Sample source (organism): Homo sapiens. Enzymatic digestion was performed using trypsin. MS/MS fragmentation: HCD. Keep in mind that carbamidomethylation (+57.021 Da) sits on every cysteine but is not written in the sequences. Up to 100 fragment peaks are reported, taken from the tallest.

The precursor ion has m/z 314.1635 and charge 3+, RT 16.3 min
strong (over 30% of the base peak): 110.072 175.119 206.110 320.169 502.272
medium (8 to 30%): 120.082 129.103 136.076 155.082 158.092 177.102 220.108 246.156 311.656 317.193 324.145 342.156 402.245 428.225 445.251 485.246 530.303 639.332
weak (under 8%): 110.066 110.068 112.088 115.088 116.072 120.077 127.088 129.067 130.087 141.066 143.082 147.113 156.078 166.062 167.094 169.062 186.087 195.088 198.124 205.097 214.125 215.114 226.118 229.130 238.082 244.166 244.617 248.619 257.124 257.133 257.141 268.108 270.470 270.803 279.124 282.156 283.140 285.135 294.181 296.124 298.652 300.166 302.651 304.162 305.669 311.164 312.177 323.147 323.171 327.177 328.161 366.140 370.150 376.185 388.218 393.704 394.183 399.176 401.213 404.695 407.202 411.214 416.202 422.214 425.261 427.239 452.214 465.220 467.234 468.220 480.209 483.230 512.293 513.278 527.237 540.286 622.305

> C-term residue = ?
R, that is, arginine.

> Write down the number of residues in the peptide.
It contains 9 residues.

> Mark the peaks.
175.119 = y1, 246.156 = y2, 317.193 = y3, 445.251 = y4, 502.272 = y5, 639.332 = y6, 320.169 = y6++, 393.704 = y7++, 422.214 = y8++, 155.082 = b2, 220.108 = b4++, 248.619 = b5++, 158.092 = y1-NH3, 229.130 = y2-NH3, 300.166 = y3-NH3, 427.239 = y4-H2O, 428.225 = y4-NH3, 485.246 = y5-NH3, 622.305 = y6-NH3, 311.656 = y6-NH3++, 127.088 = a2, 115.088 = int(AA-CO), 143.082 = int(AA), 167.094 = int(HG-CO), 177.102 = int(GF-CO), 186.087 = int(GQ), 195.088 = int(HG), 205.097 = int(GF), 257.124 = int(GQA), 257.141 = int(FH-CO), 285.135 = int(FH), 323.147 = int(HGQ), 328.161 = int(GQAA), 342.156 = int(GFH), 394.183 = int(HGQA), 399.176 = int(GFHG), 110.072 = imm H, 112.088 = imm R-NH3, 120.082 = imm F

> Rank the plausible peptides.
#1 PGFHGQAAR - 99%

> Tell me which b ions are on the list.
b2, b4 and b5.

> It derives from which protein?
Laminin subunit beta-2 (LAMB2, P55268), residues 1024 to 1032.

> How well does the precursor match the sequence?
Calculated m/z: 314.1631; error: +1.2 ppm.

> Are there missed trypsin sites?
No missed cleavages.